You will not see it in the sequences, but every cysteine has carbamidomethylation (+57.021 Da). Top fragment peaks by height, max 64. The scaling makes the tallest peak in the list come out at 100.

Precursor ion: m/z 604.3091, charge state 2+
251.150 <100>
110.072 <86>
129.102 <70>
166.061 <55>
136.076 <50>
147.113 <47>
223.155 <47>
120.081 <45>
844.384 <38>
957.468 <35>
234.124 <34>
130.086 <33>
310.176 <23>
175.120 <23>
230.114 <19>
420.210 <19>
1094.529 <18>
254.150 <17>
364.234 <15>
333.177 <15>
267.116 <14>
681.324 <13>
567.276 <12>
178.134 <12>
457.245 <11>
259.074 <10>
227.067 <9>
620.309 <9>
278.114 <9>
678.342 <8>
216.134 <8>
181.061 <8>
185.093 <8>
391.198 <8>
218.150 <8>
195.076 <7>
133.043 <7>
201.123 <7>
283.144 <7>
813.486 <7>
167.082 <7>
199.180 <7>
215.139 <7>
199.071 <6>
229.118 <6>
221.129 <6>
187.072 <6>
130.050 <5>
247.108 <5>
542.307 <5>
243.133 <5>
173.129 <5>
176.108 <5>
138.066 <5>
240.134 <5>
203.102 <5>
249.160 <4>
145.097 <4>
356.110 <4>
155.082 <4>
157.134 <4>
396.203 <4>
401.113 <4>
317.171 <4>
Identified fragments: y1 +K at 147.113, y3 +GE at 333.177, y4 +S at 420.210, y5 +F at 567.276, y6 +N at 681.324, y7 +Y at 844.384, y8 +I at 957.468, y9 +H at 1094.529, b2 +IH at 251.150, b3 +I at 364.234, y1-18 at 129.102, y1-17 at 130.086, a2 at 223.155, int(GE) at 187.072, int(YN) at 278.114, int(IYN) at 391.198, immonium H at 110.072, immonium F at 120.081, immonium Y at 136.076
Rank 1: IHIYNFSGEK
P(correct): 0.99
Alternatives: none in contention
Mods: none
Elemental formula: C56H82N14O16
Theoretical neutral mass: 1206.6033 Da
Intensity explained: 61%
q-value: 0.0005
Measured neutral mass: 1206.604 Da
Stretches of unproven order: G8-E9

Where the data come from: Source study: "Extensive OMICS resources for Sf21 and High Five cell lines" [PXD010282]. Organisms in this study: Spodoptera frugiperda and Trichoplusia ni. Conditions of this sample: strain: Sf21; material: cells; extract: tryptic peptides, high pH reversed-phase prefractionated; method: MaxQuant Andromeda peak list, HCD FTMS. Proteins were cut into peptides with trypsin. Charge deconvolution was applied to those fragments whose charge was readable.